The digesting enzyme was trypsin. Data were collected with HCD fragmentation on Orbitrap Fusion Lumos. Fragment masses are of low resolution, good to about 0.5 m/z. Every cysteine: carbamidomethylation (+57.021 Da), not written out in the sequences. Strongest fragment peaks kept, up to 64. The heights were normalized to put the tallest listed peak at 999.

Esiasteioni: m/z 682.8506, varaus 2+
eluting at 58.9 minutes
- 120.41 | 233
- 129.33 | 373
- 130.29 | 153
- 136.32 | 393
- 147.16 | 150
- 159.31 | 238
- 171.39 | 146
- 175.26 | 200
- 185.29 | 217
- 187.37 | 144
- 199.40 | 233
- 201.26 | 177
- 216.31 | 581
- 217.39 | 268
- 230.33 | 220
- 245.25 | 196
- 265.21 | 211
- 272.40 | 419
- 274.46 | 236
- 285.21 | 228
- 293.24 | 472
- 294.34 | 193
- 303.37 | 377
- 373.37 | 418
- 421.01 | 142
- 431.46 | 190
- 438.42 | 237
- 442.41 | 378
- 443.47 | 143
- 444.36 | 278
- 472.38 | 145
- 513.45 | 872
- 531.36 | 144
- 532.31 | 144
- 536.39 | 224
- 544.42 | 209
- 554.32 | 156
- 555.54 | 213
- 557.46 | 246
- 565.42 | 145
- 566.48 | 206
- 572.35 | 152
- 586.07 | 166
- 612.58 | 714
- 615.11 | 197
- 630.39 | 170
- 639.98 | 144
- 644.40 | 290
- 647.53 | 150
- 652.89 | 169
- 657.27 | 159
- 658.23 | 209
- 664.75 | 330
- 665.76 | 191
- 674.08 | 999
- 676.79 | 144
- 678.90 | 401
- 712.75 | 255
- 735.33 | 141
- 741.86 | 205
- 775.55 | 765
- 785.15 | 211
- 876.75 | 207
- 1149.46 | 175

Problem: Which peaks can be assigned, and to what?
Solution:
y1 +R	175.26
y2 +P	272.40
y4 +GL	442.41
y5 +A	513.45
y6 +V	612.58
y7 +Y	775.55
y8 +T	876.75
b2 +TN	216.31
b3 +S	303.37
b3-H2O	285.21
b4-NH3	472.38
b5-H2O	572.35
precursor-H2O²⁺	674.08
immonium Y	136.32
immonium W	159.31
y4+i	443.47

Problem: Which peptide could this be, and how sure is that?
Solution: TNSWTYVAGLPR 99%

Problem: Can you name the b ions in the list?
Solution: b2 and b3.